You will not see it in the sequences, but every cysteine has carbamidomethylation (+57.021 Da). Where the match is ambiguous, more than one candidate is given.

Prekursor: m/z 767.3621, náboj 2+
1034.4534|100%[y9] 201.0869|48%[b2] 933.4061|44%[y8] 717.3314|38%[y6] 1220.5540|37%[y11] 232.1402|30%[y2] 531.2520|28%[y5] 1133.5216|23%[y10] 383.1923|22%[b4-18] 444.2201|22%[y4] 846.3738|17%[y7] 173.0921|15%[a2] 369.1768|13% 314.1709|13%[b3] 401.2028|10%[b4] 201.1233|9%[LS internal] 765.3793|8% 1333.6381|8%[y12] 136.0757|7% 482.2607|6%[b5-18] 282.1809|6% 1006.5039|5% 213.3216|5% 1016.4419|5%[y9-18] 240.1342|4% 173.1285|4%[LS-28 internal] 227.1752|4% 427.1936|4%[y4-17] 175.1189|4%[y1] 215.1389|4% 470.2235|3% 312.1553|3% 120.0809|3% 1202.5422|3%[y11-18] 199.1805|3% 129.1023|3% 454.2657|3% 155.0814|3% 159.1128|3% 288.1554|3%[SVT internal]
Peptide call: AELSVTSEWSPDGR
Reliability: 99%
Also possible: nothing close
PTMs: none
Elemental formula: C65H100N18O25
Calculated monoisotopic mass: 1532.7107 Da
Mass error: -0.7 ppm
Matched intensity: 86%
Cleavages seen: 11 of 13
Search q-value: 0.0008
Measured neutral mass: 1532.710 Da
Order not fixed by the main ion series: A1-E2, P11-D12

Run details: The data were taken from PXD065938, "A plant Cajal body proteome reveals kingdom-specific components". Sample origin: Nicotiana benthamiana. The sample: material: leaf; extract: streptavidin-enriched biotinylated proteins; treatment: biotin labelling; method: Q Exactive HF, top7; pooled peak list. Digestion was done with trypsin. The peak lists were processed by MaxQuant, which moves fragments of known charge to their 1+ m/z.